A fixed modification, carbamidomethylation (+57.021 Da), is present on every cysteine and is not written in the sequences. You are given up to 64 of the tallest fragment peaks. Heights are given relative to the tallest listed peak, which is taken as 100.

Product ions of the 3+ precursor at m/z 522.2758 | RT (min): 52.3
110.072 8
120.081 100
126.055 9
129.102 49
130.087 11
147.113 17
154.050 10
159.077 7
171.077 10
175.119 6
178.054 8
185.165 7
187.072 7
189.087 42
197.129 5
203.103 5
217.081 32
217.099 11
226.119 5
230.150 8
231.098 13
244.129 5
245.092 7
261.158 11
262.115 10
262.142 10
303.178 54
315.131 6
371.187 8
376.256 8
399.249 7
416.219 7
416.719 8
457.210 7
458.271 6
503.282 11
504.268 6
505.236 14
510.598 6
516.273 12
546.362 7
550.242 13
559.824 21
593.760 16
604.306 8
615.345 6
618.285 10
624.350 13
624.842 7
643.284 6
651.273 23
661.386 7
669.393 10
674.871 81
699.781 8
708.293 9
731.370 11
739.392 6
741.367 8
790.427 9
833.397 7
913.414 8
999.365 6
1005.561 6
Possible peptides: {"SETELSKEDAVTKK": "99%"}
PTMs: none
Chemical formula: C65H113N17O27
Theoretical neutral mass: 1563.7992 Da
Error: +4.1 ppm
Explained intensity: 38%
Cleavages seen: 10 of 13
Protein: Nucleolar protein 13 (NOP13, P53883)
Organism: Saccharomyces cerevisiae
Measured neutral mass: 1563.806 Da
Annotation: 147.11 y1, 376.26 y3, 546.36 y5, 661.39 y6, 790.43 y7, 1005.56 y9, 503.28 y9^2, 559.82 y10^2, 624.35 y11^2, 674.87 y12^2, 739.39 y13^2, 217.08 b2, 129.10 y1-H2O, 130.09 y1-NH3, 615.35 y11-H2O^2, 189.09 a2, 516.27 parent-H2O^3

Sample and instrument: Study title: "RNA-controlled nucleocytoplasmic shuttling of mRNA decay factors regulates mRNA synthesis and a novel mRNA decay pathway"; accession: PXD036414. The sample was prepared from Saccharomyces cerevisiae. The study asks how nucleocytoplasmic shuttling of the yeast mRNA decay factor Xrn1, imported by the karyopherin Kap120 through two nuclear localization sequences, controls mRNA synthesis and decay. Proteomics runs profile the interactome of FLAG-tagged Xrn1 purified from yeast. Sample conditions: treatment: anti-FLAG pull-down (bait Xrn1-FLAG); extract: SDS-PAGE in-gel tryptic digest. The protein sample was treated with trypsin for digestion. Data were collected with HCD fragmentation on Q Exactive.